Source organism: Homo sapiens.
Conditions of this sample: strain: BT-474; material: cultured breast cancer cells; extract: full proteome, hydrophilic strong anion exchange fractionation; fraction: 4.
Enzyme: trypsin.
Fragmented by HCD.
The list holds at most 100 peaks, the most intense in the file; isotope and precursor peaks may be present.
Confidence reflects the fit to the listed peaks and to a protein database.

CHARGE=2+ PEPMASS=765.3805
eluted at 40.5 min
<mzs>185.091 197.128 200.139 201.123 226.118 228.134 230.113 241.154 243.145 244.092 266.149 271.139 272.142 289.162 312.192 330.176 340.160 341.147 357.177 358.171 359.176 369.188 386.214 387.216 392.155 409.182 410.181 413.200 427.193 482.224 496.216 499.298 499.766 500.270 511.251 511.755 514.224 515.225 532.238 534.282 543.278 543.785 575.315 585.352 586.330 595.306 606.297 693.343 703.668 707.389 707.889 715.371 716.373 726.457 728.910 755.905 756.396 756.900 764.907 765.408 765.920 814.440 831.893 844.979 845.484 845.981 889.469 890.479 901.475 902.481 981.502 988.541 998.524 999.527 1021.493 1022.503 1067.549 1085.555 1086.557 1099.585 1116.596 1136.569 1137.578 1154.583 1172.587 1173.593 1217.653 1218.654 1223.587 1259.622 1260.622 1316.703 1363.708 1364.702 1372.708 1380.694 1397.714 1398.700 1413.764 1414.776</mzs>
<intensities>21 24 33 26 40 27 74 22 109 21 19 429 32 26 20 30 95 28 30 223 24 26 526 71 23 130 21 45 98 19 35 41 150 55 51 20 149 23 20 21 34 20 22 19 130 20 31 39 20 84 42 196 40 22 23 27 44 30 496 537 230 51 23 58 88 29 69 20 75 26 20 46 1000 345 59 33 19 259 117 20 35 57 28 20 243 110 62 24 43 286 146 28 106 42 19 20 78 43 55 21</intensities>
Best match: [Carbamyl]-NISSSPSVESLPGGR
Assignment confidence: 99%
Next best: none
Theoretical neutral mass: 1528.7481 Da; Precursor mass error: -1.1 ppm; Share of listed intensity explained: 62%; Bonds covered: 12 of 14; Organism: Homo sapiens; Measured neutral mass: 1528.746 Da
Fragment annotation:
* 185.091 = int. SP
* 201.123 = int. IS
* 243.145 = a2
* 271.139 = b2
* 272.142 = b2 isotope
* 289.162 = y3
* 330.176 = a3
* 340.160 = b3-H2O
* 341.147 = b3-NH3
* 358.171 = b3
* 359.176 = b3 isotope
* 369.188 = y4-NH3
* 386.214 = y4
* 387.216 = y4 isotope
* 413.200 = int. PSVE
* 427.193 = b4-H2O
* 499.298 = y5
* 499.766 = y10²⁺
* 500.270 = y10²⁺ isotope
* 514.224 = b5-H2O
* 515.225 = b5-H2O isotope
* 532.238 = b5
* 534.282 = y11-H2O²⁺
* 543.278 = y11²⁺
* 586.330 = y6
* 715.371 = y7
* 716.373 = y7 isotope
* 814.440 = y8
* 901.475 = y9
* 902.481 = y9 isotope
* 981.502 = y10-NH3
* 998.524 = y10
* 999.527 = y10 isotope
* 1067.549 = y11-H2O
* 1085.555 = y11
* 1086.557 = y11 isotope
* 1154.583 = y12-H2O
* 1172.587 = y12
* 1173.593 = y12 isotope
* 1223.587 = b12-H2O
* 1259.622 = y13
* 1260.622 = y13 isotope
* 1372.708 = y14